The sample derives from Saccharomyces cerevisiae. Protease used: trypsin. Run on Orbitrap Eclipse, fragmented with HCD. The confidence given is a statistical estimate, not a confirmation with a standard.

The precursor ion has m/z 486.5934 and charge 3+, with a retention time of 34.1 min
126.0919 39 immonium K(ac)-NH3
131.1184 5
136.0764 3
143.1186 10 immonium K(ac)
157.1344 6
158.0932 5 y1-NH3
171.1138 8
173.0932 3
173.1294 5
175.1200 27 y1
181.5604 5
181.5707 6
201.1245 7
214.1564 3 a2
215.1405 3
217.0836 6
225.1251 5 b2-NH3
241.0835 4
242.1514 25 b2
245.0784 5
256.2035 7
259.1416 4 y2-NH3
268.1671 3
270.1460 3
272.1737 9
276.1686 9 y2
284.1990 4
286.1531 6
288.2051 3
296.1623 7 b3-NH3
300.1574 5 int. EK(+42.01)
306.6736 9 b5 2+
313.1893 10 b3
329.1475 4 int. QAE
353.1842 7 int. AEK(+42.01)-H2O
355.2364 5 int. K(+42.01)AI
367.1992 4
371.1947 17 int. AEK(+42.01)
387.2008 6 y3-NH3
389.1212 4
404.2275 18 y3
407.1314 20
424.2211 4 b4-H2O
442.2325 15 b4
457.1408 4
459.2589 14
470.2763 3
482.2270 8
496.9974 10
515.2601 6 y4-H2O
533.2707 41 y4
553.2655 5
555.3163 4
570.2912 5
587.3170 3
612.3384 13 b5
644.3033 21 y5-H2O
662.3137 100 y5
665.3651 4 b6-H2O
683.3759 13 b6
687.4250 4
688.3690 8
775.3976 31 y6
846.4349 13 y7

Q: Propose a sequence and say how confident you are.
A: LQAEK(+42.01)AIEEQTR
Posterior probability: 99%

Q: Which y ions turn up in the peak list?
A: y1, y2, y3, y4, y5, y6 and y7.

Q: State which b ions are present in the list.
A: b2, b3, b4, b5 and b6.